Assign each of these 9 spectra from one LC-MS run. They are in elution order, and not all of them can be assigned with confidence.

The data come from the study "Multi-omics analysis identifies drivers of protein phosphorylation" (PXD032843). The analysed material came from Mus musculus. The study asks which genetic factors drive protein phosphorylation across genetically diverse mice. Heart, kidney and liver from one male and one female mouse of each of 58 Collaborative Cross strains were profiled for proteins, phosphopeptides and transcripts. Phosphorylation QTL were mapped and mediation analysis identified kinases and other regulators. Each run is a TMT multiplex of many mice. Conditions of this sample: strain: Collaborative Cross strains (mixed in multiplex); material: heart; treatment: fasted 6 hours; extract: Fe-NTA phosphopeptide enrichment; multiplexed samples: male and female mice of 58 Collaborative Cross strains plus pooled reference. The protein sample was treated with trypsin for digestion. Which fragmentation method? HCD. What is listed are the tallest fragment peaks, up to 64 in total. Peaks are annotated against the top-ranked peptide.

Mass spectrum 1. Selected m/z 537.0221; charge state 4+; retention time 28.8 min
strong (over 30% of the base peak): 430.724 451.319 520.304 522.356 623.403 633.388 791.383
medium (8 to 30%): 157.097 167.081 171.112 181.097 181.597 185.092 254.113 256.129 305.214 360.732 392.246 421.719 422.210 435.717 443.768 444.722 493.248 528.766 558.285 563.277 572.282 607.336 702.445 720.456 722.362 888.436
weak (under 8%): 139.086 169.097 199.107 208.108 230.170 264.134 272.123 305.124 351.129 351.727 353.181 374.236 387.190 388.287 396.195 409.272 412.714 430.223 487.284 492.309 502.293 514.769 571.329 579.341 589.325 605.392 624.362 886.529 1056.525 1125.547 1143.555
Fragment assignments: 157.10 (int SP-CO), 167.08 (int SP-H2O), 169.10 (int PA), 171.11 (int PT-CO), 181.10 (int PT-H2O), 185.09 (int SP), 199.11 (int PT), 254.11 (int SPS-H2O), 256.13 (int PAS), 272.12 (int SPS), 305.21 (intact tag), 351.73 (y4-H2O(2+)), 353.18 (int PPAS), 360.73 (y4(2+)), 392.25 (b1), 443.77 (y6-H2O(2+)), 451.32 (y1), 487.28 (y7-H2O(2+)), 492.31 (a2), 502.29 (b2-H2O), 520.30 (b2), 522.36 (y2), 571.33 (y9-H2O(2+)), 579.34 (a3), 589.33 (b3-H2O), 605.39 (y3-H2O), 607.34 (b3), 623.40 (y3), 702.45 (y4-H2O), 720.46 (y4), 722.36 (b4), 791.38 (b5-H3PO4), 886.53 (y6-H2O), 888.44 (b6-H3PO4), 1056.53 (b8-H3PO4), 1143.56 (b9-H3PO4)
Top candidate: [TMTpro]-SQSDS[Phospho]PPASPSPTAK[TMTpro] [0.99]
Observed mass: 2144.059 Da

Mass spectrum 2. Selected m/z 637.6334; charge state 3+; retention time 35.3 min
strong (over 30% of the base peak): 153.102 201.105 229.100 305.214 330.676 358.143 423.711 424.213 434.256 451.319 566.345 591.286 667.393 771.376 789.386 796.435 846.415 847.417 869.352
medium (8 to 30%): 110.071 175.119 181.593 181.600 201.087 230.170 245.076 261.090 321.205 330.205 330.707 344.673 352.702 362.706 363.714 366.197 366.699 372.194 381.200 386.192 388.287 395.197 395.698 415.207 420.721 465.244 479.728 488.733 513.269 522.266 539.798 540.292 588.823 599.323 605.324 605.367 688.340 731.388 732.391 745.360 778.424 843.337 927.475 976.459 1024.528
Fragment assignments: 305.21 (intact tag), 358.14 (int PME), 451.32 (y1), 465.24 (b1), 522.27 (b2), 566.35 (y2), 591.29 (b3-H3PO4), 667.39 (y3), 688.34 (b4-H3PO4), 778.42 (y4-H2O), 789.39 (b5-H3PO4), 796.44 (y4), 869.35 (b5-H2O), 927.48 (y5), 1024.53 (y6)
Top candidate: [TMTpro]-C[Carbamidomethyl]GS[Phospho]PTPMETDK[TMTpro] [0.99]
Observed mass: 1909.878 Da

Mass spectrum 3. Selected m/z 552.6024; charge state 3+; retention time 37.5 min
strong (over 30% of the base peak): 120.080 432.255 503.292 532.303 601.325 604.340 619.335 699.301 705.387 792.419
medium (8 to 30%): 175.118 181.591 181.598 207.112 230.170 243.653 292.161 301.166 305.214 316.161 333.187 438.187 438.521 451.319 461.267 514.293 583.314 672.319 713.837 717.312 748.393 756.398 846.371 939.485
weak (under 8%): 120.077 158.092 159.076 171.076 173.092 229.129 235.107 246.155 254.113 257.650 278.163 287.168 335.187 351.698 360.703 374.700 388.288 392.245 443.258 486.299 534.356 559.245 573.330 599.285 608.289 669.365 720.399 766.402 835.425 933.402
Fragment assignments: 120.08 (imm(F)), 158.09 (y1-NH3), 159.08 (int AS), 173.09 (int TA), 175.12 (y1), 207.11 (int SF-CO), 229.13 (y2-NH3), 235.11 (int SF), 246.16 (y2), 305.21 (intact tag), 316.16 (y3-NH3), 333.19 (y3), 392.25 (b1), 432.26 (y4), 461.27 (b2-H3PO4), 503.29 (y5), 532.30 (b3-H3PO4), 559.25 (b2), 604.34 (y6), 619.34 (b4-H3PO4), 699.30 (b4-H2O), 705.39 (y7), 717.31 (b4), 766.40 (b5-H3PO4), 792.42 (y8), 846.37 (b5-H2O), 933.40 (b6-H2O), 939.49 (y9)
Top candidate: [TMTpro]-SS[Phospho]ASFSTTAVSAR [0.95]
Observed mass: 1654.785 Da

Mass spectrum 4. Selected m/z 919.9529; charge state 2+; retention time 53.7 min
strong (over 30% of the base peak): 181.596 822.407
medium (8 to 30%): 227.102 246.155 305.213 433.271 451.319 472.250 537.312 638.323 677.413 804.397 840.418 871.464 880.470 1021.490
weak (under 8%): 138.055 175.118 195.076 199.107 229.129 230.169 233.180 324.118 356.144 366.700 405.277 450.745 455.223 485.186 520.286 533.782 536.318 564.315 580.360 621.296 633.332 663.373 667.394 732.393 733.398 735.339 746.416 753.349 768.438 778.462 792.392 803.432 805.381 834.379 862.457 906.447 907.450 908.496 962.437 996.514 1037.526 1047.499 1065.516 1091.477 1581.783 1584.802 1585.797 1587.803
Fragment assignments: 305.21 (intact tag), 405.28 (a1), 433.27 (b1), 451.32 (y1), 536.32 (a2), 564.32 (b2), 580.36 (y2), 633.33 (b3-H3PO4), 677.41 (y3), 746.42 (b4-H3PO4), 778.46 (y4), 906.45 (b5-H3PO4), 907.45 (b5-H3PO4 M+1)
Top candidate: [TMTpro]-QMS[Phospho]LC[Carbamidomethyl]GTPEK[TMTpro] [0.98]
Observed mass: 1837.891 Da

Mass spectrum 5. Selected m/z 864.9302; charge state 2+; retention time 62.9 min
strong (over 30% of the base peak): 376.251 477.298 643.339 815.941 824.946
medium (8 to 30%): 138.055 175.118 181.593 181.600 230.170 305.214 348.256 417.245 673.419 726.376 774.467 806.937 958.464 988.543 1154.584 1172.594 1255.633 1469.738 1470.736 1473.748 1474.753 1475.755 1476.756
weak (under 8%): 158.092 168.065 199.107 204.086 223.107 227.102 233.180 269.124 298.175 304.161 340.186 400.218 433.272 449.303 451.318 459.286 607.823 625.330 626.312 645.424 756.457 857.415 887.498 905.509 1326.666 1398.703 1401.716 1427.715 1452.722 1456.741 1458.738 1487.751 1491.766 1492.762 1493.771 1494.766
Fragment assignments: 158.09 (y1-NH3), 175.12 (y1), 199.11 (int TP), 227.10 (int PE), 298.18 (int TPV), 304.16 (y2), 305.21 (intact tag), 340.19 (int PEI), 348.26 (a1), 376.25 (b1), 400.22 (y3-NH3), 417.25 (y3), 449.30 (a2), 459.29 (b2-H2O), 477.30 (b2), 625.33 (y5-H2O), 626.31 (y5-NH3), 643.34 (y5), 645.42 (a4), 673.42 (b4), 726.38 (y6-H3PO4), 756.46 (b5-H2O), 774.47 (b5), 815.94 (prec-H3PO4(2+)), 857.42 (y7-H3PO4), 887.50 (b6-H2O), 905.51 (b6), 958.46 (y8-H3PO4), 988.54 (b7-H3PO4), 1154.58 (y10-H3PO4), 1255.63 (y11-H3PO4)
Top candidate: [TMTpro]-ATPVTMT[Phospho]PEIER [0.99]
Observed mass: 1727.846 Da

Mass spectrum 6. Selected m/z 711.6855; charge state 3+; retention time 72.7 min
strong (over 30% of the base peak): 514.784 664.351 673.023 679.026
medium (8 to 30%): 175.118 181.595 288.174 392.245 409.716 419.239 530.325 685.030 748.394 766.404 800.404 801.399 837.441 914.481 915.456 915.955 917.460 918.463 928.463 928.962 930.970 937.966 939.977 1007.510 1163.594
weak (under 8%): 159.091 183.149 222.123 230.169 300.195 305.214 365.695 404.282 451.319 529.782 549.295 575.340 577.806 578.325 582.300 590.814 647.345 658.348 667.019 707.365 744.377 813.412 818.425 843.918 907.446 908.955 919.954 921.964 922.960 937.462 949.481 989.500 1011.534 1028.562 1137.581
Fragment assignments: 159.09 (imm(W)), 175.12 (y1), 288.17 (y4(2+)), 305.21 (intact tag), 392.25 (b1), 409.72 (y7(2+)), 419.24 (y3), 514.78 (y9(2+)), 549.30 (y10-H3PO4(2+)), 575.34 (y4), 578.33 (b2), 647.35 (b3-H2O), 679.03 (prec-H3PO4(3+)), 744.38 (y6-NH3), 748.39 (b4-H2O), 766.40 (b4), 801.40 (y7-NH3), 818.43 (y7), 837.44 (b5), 914.48 (y8-NH3), 1007.51 (b7-H3PO4), 1011.53 (y9-NH3), 1028.56 (y9)
Top candidate: [TMTpro]-SWSTATS[Phospho]PLGGERPFR [0.98]
Observed mass: 2132.035 Da

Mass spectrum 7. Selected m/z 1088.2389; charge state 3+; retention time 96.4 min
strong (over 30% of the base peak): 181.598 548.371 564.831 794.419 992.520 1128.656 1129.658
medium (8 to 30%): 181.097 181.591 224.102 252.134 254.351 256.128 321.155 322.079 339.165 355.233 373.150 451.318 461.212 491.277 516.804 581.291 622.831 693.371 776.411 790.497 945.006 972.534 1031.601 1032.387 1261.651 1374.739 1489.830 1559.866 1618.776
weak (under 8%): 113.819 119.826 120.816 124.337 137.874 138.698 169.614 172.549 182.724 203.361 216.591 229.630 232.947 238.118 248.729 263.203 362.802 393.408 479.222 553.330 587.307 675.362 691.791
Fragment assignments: 238.12 (int PAS-H2O), 252.13 (int PPG), 256.13 (int PAS), 322.08 (int PGS[Phospho]), 339.17 (int SPPG), 451.32 (y1), 491.28 (b2), 548.37 (y2), 564.83 (y8(2+)), 581.29 (int PPGSLE), 675.36 (b4-H2O), 693.37 (b4), 776.41 (b5-H2O), 790.50 (y4), 794.42 (b5), 992.52 (b7), 1031.60 (y7), 1128.66 (y8), 1129.66 (y8 M+1), 1261.65 (b10), 1374.74 (b11)
Top candidate: [TMTpro]-ADTTTPTPTAILAPGS[Phospho]PASPPGSLEPK[TMTpro] [0.60]; [TMTpro]-ADTTTPTPTAILAPGSPAS[Phospho]PPGSLEPK[TMTpro] [0.30]
These differ only in where the modification sits.
Observed mass: 3261.695 Da

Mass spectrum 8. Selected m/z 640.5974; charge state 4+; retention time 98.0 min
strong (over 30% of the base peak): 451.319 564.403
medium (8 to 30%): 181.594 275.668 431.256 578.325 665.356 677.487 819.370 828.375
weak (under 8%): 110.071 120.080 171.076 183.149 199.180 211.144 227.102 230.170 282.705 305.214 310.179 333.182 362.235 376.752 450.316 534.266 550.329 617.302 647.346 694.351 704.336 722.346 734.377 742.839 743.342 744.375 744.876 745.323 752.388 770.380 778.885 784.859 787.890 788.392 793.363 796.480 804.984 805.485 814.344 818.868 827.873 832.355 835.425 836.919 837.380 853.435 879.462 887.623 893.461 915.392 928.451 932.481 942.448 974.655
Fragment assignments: 110.07 (imm(H)), 120.08 (imm(F)), 183.15 (int PL-CO), 211.14 (int PL), 227.10 (int PE), 282.71 (y2(2+)), 305.21 (intact tag), 362.24 (b1), 431.26 (b2-H3PO4), 451.32 (y1), 534.27 (int PELGH), 564.40 (y2), 578.33 (b3-H3PO4), 665.36 (b4-H3PO4), 677.49 (y3), 742.84 (b11(2+)), 743.34 (b11(2+) M+1), 744.38 (b12-H3PO4(2+)), 744.88 (b12-H3PO4(2+) M+1), 745.32 (b4-H2O), 752.39 (b5-H3PO4), 787.89 (b13-H3PO4(2+)), 788.39 (b13-H3PO4(2+) M+1), 793.36 (b12(2+)), 804.98 (y12(2+)), 827.87 (b13-H2O(2+)), 828.38 (b13-H2O(2+) M+1), 832.36 (b5-H2O), 853.44 (b6-H3PO4), 887.62 (y5), 974.66 (y6)
Top candidate: [TMTpro]-GS[Phospho]FSSTPELGHTSPLLLK[TMTpro] [0.99]
Observed mass: 2558.360 Da

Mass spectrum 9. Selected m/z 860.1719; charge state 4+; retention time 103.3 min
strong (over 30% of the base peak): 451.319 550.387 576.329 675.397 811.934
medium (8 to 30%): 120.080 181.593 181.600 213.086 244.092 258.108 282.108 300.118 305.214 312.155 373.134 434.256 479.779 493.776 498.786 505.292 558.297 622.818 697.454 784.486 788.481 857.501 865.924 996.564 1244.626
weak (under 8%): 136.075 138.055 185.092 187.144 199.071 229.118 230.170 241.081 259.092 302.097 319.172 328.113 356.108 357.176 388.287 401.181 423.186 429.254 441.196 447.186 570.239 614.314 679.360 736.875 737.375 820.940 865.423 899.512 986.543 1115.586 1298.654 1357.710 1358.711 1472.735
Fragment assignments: 120.08 (imm(F)), 185.09 (int PD-CO), 213.09 (int PD), 229.12 (int LD), 241.08 (int EE-H2O), 244.09 (int DQ), 258.11 (int QE), 259.09 (int EE), 282.11 (int PDS-H2O), 300.12 (int PDS), 302.10 (int GDE), 305.21 (intact tag), 357.18 (int LDQ), 373.13 (int DQE), 434.26 (b1), 447.19 (int PDSF), 451.32 (y1), 498.79 (y6(2+)), 505.29 (b2), 550.39 (y2), 576.33 (b3), 675.40 (b4), 697.45 (y3), 784.49 (y4), 788.48 (b5), 857.50 (b6-H3PO4), 899.51 (y5), 986.54 (b7-H3PO4), 996.56 (y6), 1115.59 (b8-H3PO4), 1244.63 (b9-H3PO4), 1357.71 (b10-H3PO4), 1358.71 (b10-H3PO4 M+1), 1472.74 (b11-H3PO4)
Top candidate: [TMTpro]-EAAVLS[Phospho]EEELDQEVTIGDEPDSFVK[TMTpro] [0.99]
Observed mass: 3436.658 Da